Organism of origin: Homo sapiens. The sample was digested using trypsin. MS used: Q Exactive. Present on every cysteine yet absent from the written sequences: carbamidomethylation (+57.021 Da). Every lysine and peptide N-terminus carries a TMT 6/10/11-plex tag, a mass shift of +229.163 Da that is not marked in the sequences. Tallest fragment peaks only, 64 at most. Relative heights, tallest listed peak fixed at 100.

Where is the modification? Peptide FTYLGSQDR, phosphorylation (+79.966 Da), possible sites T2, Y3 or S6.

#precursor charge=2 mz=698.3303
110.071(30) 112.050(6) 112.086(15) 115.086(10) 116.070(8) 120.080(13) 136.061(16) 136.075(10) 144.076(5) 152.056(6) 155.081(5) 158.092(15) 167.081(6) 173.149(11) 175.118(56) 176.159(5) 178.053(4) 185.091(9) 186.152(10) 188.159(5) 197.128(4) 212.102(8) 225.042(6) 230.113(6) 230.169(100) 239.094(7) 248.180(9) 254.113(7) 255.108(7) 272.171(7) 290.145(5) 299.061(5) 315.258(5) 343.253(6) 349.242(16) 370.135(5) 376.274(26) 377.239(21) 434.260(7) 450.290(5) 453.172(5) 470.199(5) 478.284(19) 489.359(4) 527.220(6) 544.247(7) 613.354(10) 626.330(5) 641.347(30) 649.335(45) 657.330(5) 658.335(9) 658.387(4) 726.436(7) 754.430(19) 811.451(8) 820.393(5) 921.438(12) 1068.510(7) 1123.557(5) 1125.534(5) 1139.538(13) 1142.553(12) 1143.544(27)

The assignment to S6 agrees with b(3) at 641.347, b(4) at 754.430 and b(5) at 811.451, while the assignment to Y3 does not. On the basis of b(2) at 478.284, b(3) at 641.347 and b(4) at 754.430, the site that fits is S6, not T2. So it is S6: FTYLGS[+79.9663]QDR.

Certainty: high, 99%
Labelled peaks: 112.086 = immonium R-NH3 | 120.080 = immonium F | 136.075 = immonium Y | 158.092 = y(1)-NH3 | 175.118 = y(1) | 230.169 = tag ion | 290.145 = y(2) | 349.242 = a(1) | 377.239 = b(1) | 450.290 = a(2) | 478.284 = b(2) | 544.247 = y(5)-H3PO4 | 613.354 = a(3) | 641.347 = b(3) | 649.335 = precursor-H3PO4++ | 657.330 = y(6)-H3PO4 | 726.436 = a(4) | 754.430 = b(4) | 811.451 = b(5) | 820.393 = y(7)-H3PO4 | 921.438 = y(8)-H3PO4 | 1123.557 = b(8)-H3PO4